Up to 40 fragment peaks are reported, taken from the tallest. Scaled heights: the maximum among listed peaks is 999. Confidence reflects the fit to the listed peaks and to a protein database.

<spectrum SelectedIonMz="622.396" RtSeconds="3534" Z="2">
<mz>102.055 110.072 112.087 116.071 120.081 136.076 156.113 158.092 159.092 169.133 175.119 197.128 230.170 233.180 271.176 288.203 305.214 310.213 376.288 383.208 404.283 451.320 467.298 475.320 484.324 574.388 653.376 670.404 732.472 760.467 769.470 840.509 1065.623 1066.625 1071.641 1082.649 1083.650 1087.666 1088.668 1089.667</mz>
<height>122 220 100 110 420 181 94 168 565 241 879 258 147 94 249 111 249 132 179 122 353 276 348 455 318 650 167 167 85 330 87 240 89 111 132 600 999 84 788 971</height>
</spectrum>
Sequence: [+304.2071]-VAVWPVLR
Estimated confidence: 99%
PTMs: a TMTpro tag on the N-terminus; Molecular formula: C54[13C]7H99N13[15N]2O12; Share of listed intensity explained: 54%; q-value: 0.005; From protein: ATPase family gene 2 protein homolog B (AFG2B, Q9BVQ7); Observed mass: 1242.777 Da; Order not fixed by the main ion series: P5-V6
Peaks accounted for:
imm. R-NH3	112.087
y1-NH3	158.092
imm. W	159.092
internal-PV-CO	169.133
y1	175.119
internal-PV	197.128
y2-NH3	271.176
y2	288.203
intact tag	305.214
internal-PVL	310.213
a1	376.288
internal-VWP	383.208
b1	404.283
y4-NH3	467.298
b2	475.320
y4	484.324
b3	574.388
y5-NH3	653.376
y5	670.404
a4	732.472
b4	760.467
y6	769.470
y7	840.509

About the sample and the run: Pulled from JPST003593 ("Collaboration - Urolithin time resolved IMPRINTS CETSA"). The sample is from Homo sapiens. Sample details: strain: HEK293; material: cells; fraction: 2. Digestion was done with trypsin. Fragmentation was carried out by HCD, with Q Exactive as the instrument.